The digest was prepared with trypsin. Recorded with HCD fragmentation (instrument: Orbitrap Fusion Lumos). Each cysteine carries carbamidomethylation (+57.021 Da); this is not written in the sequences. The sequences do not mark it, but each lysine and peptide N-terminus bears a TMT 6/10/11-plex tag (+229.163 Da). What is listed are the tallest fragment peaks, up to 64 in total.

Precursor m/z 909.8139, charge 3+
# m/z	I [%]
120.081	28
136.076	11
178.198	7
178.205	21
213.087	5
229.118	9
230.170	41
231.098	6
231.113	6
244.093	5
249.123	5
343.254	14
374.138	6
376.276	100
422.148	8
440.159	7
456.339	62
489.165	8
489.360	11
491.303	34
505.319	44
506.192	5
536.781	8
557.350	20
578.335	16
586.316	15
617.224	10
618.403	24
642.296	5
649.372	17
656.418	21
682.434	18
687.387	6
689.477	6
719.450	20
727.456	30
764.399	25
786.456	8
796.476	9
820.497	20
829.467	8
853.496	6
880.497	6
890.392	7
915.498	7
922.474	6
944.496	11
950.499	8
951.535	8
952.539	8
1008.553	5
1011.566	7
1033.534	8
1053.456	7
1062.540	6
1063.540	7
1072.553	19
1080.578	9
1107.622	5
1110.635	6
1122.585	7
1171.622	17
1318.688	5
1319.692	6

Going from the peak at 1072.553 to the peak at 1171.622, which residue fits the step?
Gap 99.069: valine (V), residue mass 99.068.

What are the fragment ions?
* 120.081 = imm F
* 213.087 = internal TE-18
* 229.118 = internal EV
* 230.170 = tag ion
* 231.098 = internal TE
* 231.113 = internal FT-18
* 244.093 = internal DQ
* 249.123 = internal FT
* 343.254 = b(1)
* 374.138 = internal PEM[Oxidation]
* 376.276 = y(1)
* 456.339 = b(2)
* 489.165 = internal PEM[Oxidation]D
* 505.319 = y(2)
* 617.224 = internal PEM[Oxidation]DQ
* 618.403 = y(3)
* 682.434 = b(4)
* 719.450 = y(4)
* 820.497 = y(5)
* 829.467 = b(5)
* 880.497 = b(6)-64
* 944.496 = b(6)
* 951.535 = y(6)
* 952.539 = y(6) isotope
* 1008.553 = b(7)-64
* 1072.553 = b(7)
* 1080.578 = y(7)
* 1107.622 = b(8)-64
* 1171.622 = b(8)
* 1318.688 = b(9)
* 1319.692 = b(9) isotope

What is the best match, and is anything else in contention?
LIPEM[Oxidation]DQVFTEVEMTTLEK [99%]

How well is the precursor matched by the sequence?
Theoretical m/z 909.8127; mass error +1.3 ppm.

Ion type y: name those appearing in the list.
y1, y2, y3, y4, y5, y6 and y7.